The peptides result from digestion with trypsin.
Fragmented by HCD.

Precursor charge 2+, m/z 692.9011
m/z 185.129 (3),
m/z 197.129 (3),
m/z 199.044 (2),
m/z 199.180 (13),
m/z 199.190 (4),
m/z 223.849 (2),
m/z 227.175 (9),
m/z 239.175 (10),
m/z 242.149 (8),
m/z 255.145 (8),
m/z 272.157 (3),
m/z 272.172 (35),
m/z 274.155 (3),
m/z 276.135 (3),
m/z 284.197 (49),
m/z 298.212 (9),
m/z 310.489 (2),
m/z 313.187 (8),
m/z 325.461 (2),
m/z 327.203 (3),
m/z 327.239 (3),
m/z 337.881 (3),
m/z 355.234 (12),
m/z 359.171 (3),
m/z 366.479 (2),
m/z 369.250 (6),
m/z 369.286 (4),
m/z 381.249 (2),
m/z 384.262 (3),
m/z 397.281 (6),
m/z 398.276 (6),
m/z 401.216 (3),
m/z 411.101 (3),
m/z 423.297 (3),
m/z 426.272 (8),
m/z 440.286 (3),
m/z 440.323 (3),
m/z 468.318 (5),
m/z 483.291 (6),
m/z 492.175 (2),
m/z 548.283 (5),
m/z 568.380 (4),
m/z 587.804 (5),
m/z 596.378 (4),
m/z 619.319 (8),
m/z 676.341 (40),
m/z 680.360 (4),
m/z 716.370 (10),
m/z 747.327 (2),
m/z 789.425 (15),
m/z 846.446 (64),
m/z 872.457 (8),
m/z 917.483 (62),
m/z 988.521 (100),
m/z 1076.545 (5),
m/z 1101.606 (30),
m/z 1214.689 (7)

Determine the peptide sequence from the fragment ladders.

The precursor at m/z 692.9011, charge 2+, has a neutral mass of 1383.788 Da.

y series, reading in from the C-terminus, initial value water plus a proton (19.018):
y2 272.172: +253.154 = possibly P + R
y3 401.216: +129.044 = E
y4 548.283: +147.067 = F
y5 619.319: +71.036 = A
y6 676.341: +57.022 = G
y7 789.425: +113.084 = L/I
y8 846.446: +57.021 = G
y9 917.483: +71.037 = A
y10 988.521: +71.038 = A
y11 1101.606: +113.085 = L/I
y12 1214.689: +113.083 = L/I
What is left from the last y ion to MH+: 170.11 = possibly A + V, or G + L/I

b series from the N-terminal end, starting value H+ (1.007):
b 284.197: +283.190 = an open gap
b 397.281: +113.084 = L/I
b 468.318: +71.037 = A
b 596.378: +128.060 = possibly Q, or A + G

That gives {170.11}LLAAGLGAFE{253.154}; these steps do not settle the rest. I and L are not distinguished.

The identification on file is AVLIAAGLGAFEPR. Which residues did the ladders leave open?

170.11 = AV (calculated 170.106)
253.154 = PR (calculated 253.154)
The whole peptide comes to 1383.787 Da, against 1383.788 measured.

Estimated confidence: 99%
Peaks accounted for:
185.13 int IA
199.18 int LI-CO
227.18 int LI
242.15 int AGL
255.15 y2-NH3
272.17 y2
276.14 int GAF
284.20 b3
298.21 int LIA
313.19 int IAAG
369.25 int LIAA
369.29 a4
397.28 b4
401.22 y3
440.32 a5
468.32 b5
548.28 y4
568.38 a7
596.38 b7
619.32 y5
676.34 y6
789.43 y7
846.45 y8
917.48 y9
988.52 y10
1101.61 y11
1214.69 y12